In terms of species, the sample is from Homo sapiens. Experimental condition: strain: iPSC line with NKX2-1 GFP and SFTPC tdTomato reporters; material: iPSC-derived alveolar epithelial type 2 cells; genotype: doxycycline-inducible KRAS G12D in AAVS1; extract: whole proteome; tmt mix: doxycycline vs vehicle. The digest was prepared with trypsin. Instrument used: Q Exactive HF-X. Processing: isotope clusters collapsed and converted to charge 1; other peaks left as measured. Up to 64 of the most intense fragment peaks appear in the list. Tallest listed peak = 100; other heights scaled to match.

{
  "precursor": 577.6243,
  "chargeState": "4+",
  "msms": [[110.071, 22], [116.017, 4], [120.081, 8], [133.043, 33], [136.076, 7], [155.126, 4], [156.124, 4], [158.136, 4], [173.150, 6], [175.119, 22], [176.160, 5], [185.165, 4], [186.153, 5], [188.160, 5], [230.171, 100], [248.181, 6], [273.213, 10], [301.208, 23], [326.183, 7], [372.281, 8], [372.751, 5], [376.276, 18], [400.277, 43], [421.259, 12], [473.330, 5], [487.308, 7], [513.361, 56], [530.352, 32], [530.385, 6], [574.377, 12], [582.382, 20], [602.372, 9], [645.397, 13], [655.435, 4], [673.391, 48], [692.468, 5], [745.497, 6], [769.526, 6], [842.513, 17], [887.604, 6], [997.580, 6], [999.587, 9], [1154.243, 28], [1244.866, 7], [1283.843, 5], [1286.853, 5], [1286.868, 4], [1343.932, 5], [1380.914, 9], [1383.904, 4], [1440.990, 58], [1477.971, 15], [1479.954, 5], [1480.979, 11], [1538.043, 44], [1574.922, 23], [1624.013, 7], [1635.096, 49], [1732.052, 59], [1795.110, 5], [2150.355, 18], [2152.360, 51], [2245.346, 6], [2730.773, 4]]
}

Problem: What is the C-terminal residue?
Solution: Lysine (K)

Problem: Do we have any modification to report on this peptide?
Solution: Reportable modification: yes; a TMT 6/10/11-plex tag on the N-terminus, carbamidomethylation on C4, a TMT 6/10/11-plex tag on K9, a TMT 6/10/11-plex tag on K10 and a TMT 6/10/11-plex tag on K13.

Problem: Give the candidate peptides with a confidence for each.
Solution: (tmt)-AVLC(cam)PPPVK(tmt)K(tmt)PGK(tmt) (firm)

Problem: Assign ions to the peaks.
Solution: imm C(cam) 133.043; tag ion 230.171; a1 273.213; b1 301.208; a2 372.281; y1 376.276; b2 400.277; b3 513.361; y3 530.352; a4 645.397; b4 673.391; y8^2 769.526; y4 887.604; p^2 1154.243; y5 1244.866; y6 1343.932; y7 1440.990; y8 1538.043; y9 1635.096

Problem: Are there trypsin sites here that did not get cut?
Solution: It contains 1, located after K9.

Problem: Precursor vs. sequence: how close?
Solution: The m/z calculates to 577.6244, so the error is -0.1 ppm.